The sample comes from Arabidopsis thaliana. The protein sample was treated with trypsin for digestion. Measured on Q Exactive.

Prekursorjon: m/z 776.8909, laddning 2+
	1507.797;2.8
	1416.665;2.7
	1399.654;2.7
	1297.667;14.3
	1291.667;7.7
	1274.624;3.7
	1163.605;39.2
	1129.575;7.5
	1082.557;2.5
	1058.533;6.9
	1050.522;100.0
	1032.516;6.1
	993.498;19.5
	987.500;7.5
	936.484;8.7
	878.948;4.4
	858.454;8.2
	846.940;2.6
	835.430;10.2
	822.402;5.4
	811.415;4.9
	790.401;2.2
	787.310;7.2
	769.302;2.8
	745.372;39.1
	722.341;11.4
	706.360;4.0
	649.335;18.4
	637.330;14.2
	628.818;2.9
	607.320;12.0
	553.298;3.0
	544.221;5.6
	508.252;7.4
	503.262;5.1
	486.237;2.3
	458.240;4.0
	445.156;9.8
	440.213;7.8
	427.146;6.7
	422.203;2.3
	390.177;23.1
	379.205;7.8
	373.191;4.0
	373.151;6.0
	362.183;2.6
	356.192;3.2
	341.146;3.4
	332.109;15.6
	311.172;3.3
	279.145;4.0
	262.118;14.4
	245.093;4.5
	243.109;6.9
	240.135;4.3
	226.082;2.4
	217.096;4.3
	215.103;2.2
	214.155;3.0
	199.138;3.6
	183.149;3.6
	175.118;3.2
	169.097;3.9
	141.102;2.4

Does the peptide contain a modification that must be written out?
No.

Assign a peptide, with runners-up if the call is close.
FNQLGGTLDVEGFR
Confidence in the match: very strong
Competing matches: none

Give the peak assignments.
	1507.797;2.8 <?>
	1416.665;2.7 <?>
	1399.654;2.7 <?>
	1297.667;14.3 <?>
	1291.667;7.7 <y12>
	1274.624;3.7 <?>
	1163.605;39.2 <y11>
	1129.575;7.5 <?>
	1082.557;2.5 <?>
	1058.533;6.9 <?>
	1050.522;100.0 <y10>
	1032.516;6.1 <y10-H2O>
	993.498;19.5 <y9>
	987.500;7.5 <?>
	936.484;8.7 <y8>
	878.948;4.4 <?>
	858.454;8.2 <?>
	846.940;2.6 <?>
	835.430;10.2 <y7>
	822.402;5.4 <?>
	811.415;4.9 <?>
	790.401;2.2 <?>
	787.310;7.2 <?>
	769.302;2.8 <?>
	745.372;39.1 <?>
	722.341;11.4 <y6>
	706.360;4.0 <?>
	649.335;18.4 <?>
	637.330;14.2 <y12-H2O++>
	628.818;2.9 <?>
	607.320;12.0 <y5>
	553.298;3.0 <?>
	544.221;5.6 <?>
	508.252;7.4 <y4>
	503.262;5.1 <b4>
	486.237;2.3 <b4-NH3>
	458.240;4.0 <?>
	445.156;9.8 <?>
	440.213;7.8 <?>
	427.146;6.7 <?>
	422.203;2.3 <?>
	390.177;23.1 <b3>
	379.205;7.8 <y3>
	373.191;4.0 <?>
	373.151;6.0 <b3-NH3>
	362.183;2.6 <a3>
	356.192;3.2 <NQL internal>
	341.146;3.4 <?>
	332.109;15.6 <?>
	311.172;3.3 <?>
	279.145;4.0 <?>
	262.118;14.4 <b2>
	245.093;4.5 <b2-NH3>
	243.109;6.9 <NQ internal>
	240.135;4.3 <?>
	226.082;2.4 <?>
	217.096;4.3 <?>
	215.103;2.2 <DV internal>
	214.155;3.0 <?>
	199.138;3.6 <?>
	183.149;3.6 <?>
	175.118;3.2 <y1>
	169.097;3.9 <?>
	141.102;2.4 <?>